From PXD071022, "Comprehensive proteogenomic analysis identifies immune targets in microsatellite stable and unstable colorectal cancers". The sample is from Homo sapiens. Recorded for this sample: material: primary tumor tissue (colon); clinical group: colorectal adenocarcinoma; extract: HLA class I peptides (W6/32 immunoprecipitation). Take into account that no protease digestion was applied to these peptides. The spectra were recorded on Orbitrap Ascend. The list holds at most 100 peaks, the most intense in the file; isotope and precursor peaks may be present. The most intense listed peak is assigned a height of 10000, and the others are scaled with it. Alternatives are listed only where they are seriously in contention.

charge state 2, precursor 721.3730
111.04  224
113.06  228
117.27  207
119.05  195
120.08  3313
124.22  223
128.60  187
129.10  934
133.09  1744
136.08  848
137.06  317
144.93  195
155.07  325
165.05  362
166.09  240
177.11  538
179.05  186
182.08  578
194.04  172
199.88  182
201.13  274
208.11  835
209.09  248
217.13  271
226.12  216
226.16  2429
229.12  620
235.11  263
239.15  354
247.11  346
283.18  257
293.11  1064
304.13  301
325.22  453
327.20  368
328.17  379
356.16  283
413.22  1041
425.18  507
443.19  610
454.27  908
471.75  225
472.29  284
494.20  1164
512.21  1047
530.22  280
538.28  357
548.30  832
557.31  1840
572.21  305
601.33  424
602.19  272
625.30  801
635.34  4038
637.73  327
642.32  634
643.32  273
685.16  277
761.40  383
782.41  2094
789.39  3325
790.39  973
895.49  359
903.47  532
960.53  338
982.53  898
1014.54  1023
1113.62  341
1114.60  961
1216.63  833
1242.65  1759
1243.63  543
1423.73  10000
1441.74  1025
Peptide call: QPFSSLFPKVEY - 0.99
Modifications: none; Precursor error: +1.8 ppm; Intensity explained: 56%; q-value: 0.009; Protein: Dipeptidyl peptidase 9 (DPP9, Q86TI2); Position in protein: 340-351; Taxon: Homo sapiens
Assigned peaks: Imm-F at 120.08 | Imm-Y at 136.08 | y1 at 182.08 | internal SL at 201.13 | b2-H2O at 208.11 | b2-NH3 at 209.09 | b2 at 226.12 | internal PK at 226.16 | internal VE at 229.12 | internal FS at 235.11 | y2-H2O at 293.11 | internal PKV at 325.22 | b3-NH3 at 356.16 | b4-NH3 at 443.19 | internal PKVE at 454.27 | internal FPKV at 472.29 | b5-NH3 at 530.22 | y4 at 538.28 | b10-H2O^2 at 557.31 | y5 at 635.34 | b6-H2O at 642.32 | b6-NH3 at 643.32 | y6 at 782.41 | b7-H2O at 789.39 | b7-NH3 at 790.39 | y7 at 895.49 | y8 at 982.53 | b9-H2O at 1014.54 | b10-H2O at 1113.62 | b10-NH3 at 1114.60 | y10 at 1216.63 | b11-H2O at 1242.65 | b11-NH3 at 1243.63 | precursor at 1441.74